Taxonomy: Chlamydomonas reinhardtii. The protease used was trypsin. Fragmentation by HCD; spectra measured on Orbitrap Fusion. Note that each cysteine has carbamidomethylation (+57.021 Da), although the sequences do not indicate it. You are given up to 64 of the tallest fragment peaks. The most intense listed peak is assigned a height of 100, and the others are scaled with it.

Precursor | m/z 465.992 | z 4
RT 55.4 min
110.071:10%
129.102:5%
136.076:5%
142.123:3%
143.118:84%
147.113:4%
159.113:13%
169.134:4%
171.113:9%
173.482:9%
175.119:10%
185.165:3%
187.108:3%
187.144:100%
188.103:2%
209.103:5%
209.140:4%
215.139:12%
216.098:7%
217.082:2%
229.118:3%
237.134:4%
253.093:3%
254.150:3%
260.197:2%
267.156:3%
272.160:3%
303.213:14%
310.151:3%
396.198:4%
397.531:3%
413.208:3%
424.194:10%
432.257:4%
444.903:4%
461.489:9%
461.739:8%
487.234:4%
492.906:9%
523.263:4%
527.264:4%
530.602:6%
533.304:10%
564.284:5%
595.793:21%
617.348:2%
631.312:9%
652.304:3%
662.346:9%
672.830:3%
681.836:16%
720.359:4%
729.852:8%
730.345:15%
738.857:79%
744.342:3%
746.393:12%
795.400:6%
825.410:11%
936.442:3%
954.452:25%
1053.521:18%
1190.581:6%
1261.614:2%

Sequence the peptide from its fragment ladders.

The 4+ precursor at m/z 465.992 corresponds to a neutral mass of 1859.939 Da.

From a start of water plus a proton (19.018), the y ions read from the C-terminal end:
y1 175.119: +156.101 = R
y2 303.213: +128.094 = K
y3 432.257: +129.044 = E
y4 533.304: +101.047 = T
y5 662.346: +129.042 = E
y6 825.410: +163.064 = Y
y7 954.452: +129.042 = E
y8 1053.521: +99.069 = V
y9 1190.581: +137.060 = H
y10 1261.614: +71.033 = A
Difference between MH+ and the last y ion: 599.33 = a stretch that the mass alone does not identify

b-ion ladder, read starting at the N-terminus, from a single proton (1.007):
b2 171.113: +170.106 = maybe A + V, or G + L/I; order not shown
b3 272.160: +101.047 = T

Joining the ladders at b 272.160 and y 1261.614: 328.18 = a stretch that the mass alone does not identify

Result: {170.106}T{328.18}AHVEYETEKR, incomplete where a mass is shown.

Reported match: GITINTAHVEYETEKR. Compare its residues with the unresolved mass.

The gap of 170.106 is GI, calculated 170.106.
The gap of 328.18 is INT, calculated 328.175.
Its calculated mass is 1859.938 Da, and the precursor gives 1859.939.

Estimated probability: 0.99
Labelled peaks: internal-IT-CO (187.144), a2 (143.118), y12^2 (738.857), y7 (954.452), y9^2 (595.793), y8 (1053.521), y11^2 (681.836), y12-NH3^2 (730.345), y2 (303.213), internal-IT (215.139), y6 (825.410), internal-NTAH (424.194), y4 (533.304), y1 (175.119), imm. H (110.071), y10^2 (631.312), p-H2O^4 (461.489), y5 (662.346), y12^3 (492.906), b2 (171.113), y12-H2O^2 (729.852), p-NH3^4 (461.739), internal-NT (216.098), y13^2 (795.400), y13^3 (530.602), y9 (1190.581), internal-AH (209.103), imm. Y (136.076), y14^3 (564.284), y3 (432.257), internal-HV-CO (209.140), internal-HV (237.134), y8^2 (527.264), internal-TAH (310.151), y4^2 (267.156), b3 (272.160), y6^2 (413.208), y9^3 (397.531), y7-H2O (936.442), y11-H2O^2 (672.830), internal-VE (229.118), b3-H2O (254.150), internal-NT-CO (188.103), y10 (1261.614)